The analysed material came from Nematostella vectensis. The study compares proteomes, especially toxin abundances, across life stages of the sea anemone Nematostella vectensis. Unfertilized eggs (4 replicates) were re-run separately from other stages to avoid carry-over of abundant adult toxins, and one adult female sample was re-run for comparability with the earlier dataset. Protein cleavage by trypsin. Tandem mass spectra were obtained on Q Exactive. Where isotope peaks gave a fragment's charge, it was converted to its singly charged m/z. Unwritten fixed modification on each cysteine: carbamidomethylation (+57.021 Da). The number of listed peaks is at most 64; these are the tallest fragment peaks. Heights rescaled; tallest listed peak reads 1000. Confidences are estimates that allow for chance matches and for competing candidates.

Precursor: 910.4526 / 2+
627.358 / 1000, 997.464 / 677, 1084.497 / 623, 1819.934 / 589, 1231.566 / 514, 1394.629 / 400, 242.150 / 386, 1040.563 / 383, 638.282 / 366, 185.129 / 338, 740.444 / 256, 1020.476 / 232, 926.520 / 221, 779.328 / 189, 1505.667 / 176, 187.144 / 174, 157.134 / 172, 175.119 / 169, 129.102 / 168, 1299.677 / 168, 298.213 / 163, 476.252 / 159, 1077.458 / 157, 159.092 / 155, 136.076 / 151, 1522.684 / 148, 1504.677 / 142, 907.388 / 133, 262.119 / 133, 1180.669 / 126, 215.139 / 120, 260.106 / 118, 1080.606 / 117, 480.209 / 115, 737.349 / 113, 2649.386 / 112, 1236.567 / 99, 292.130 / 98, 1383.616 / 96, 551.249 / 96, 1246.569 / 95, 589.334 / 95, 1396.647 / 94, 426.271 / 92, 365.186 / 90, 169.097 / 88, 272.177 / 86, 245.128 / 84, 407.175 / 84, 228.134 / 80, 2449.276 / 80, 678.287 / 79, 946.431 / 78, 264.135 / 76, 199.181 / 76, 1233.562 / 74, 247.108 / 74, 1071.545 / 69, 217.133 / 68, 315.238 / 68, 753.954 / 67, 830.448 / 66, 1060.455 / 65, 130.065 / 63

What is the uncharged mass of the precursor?
In daltons, 1818.891, from (m/z − 1.00728) × 2.

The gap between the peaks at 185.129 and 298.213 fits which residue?
Delta = 113.084; match: leucine or isoleucine (L/I) (residue mass 113.084).

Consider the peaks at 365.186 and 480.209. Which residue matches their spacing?
The step is 115.023; aspartate (D) has residue mass 115.027 and matches it.

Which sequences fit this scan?
ALIQYFSPYVSADMSK
Confidence in the match: very high, 99%
Also possible: none

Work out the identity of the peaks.
365.186,y3
480.209,y4
551.249,y5
638.282,y6
737.349,y7
997.464,y9
1084.497,y10
1231.566,y11
1394.629,y12
1522.684,y13
185.129,b2
298.213,b3
426.271,b4
589.334,b5
129.102,y1-H2O
1504.677,y13-H2O
1505.667,y13-NH3
157.134,a2
136.076,Imm-Y

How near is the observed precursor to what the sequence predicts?
Calculation gives m/z 910.4504, hence an error of +2.4 ppm.

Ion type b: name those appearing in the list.
b2, b3, b4 and b5.

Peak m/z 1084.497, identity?
m/z 1084.497 represents y10, namely the last 10 residues (SPYVSADMSK), charge 1+.